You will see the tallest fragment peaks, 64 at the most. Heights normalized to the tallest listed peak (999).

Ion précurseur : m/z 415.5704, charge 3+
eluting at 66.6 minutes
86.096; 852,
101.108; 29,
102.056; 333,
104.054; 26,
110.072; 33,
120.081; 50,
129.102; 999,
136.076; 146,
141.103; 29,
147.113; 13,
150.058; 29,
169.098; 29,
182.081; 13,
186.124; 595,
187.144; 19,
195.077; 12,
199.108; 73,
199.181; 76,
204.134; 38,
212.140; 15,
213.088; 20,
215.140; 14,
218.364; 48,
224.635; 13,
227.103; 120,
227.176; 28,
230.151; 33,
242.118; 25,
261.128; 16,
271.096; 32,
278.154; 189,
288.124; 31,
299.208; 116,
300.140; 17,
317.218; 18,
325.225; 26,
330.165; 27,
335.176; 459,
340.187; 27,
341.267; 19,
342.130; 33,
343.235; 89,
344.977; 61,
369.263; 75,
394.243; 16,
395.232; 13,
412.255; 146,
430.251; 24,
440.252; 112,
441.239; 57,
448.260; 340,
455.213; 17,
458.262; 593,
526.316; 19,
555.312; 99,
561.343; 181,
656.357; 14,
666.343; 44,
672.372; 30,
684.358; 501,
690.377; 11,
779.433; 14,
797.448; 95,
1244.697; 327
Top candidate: KTIDPELLGKM
Certainty: secure, 99%
Runners-up: none close
Modified residues: none | Formula: C55H97N13O17S | Mass error: +3.8 ppm | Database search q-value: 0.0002 | Source protein: N-acetylglucosamine-6-sulfatase (GNS, P15586) | Residues: 493-503
Matched peaks:
mz,ion
150.06,y1
278.15,y2
335.18,y3
448.26,y4
224.64,y4^2+
561.34,y5
230.15,b2
343.24,b3
458.26,b4
555.31,b5
684.36,b6
797.45,b7
261.13,y2-17
430.25,y4-18
672.37,y6-18
212.14,b2-18
325.23,b3-18
440.25,b4-18
441.24,b4-17
666.34,b6-18
779.43,b7-18
101.11,a1
1244.70,p
186.12,GK internal
187.14,TI-28 internal
199.11,PE-28 internal
199.18,LL-28 internal
213.09,DP internal
215.14,TI internal
227.10,PE internal
227.18,LL internal
299.21,LGK internal
330.17,TID internal
340.19,PEL internal
342.13,DPE internal
455.21,IDPE internal
86.10,Imm-L/I
102.06,Imm-E
104.05,Imm-M

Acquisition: Source organism: Homo sapiens. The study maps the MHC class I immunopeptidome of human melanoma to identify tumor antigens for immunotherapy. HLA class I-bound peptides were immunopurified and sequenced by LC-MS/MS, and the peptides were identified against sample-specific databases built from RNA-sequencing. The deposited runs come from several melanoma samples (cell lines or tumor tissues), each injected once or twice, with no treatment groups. Recorded for this sample: extract: MHC class I immunoprecipitated peptides. Digestion: none; peptides measured without protease treatment. MS used: orbitrap.